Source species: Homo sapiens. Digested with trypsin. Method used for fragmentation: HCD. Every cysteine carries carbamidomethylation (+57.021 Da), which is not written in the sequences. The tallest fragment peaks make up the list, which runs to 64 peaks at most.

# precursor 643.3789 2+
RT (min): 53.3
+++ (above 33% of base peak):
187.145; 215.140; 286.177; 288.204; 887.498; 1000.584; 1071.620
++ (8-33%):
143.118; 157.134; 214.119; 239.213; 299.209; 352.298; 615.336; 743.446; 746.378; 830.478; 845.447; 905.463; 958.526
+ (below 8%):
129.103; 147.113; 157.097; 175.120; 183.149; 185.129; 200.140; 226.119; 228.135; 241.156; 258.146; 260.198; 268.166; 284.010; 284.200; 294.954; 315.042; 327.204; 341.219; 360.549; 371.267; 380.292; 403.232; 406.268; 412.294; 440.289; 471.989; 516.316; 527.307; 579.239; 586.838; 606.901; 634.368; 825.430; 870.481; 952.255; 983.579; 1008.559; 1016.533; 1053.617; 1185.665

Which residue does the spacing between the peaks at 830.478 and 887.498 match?
Observed difference: 57.020. Matching residue: glycine (G). Residue mass: 57.021.

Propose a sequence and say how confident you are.
TLALGSVQLDLR, secure

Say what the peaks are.
157.134 → int. LA-CO
175.120 → y1
185.129 → int. LA
187.145 → a2
200.140 → int. VQ-CO
215.140 → b2
228.135 → int. VQ
258.146 → int. LGS
268.166 → b3-H2O
286.177 → b3
288.204 → y2
341.219 → int. VQL
403.232 → y3
516.316 → y4
527.307 → y10-H2O++
743.446 → y6
830.478 → y7
887.498 → y8
1000.584 → y9
1053.617 → y10-H2O
1071.620 → y10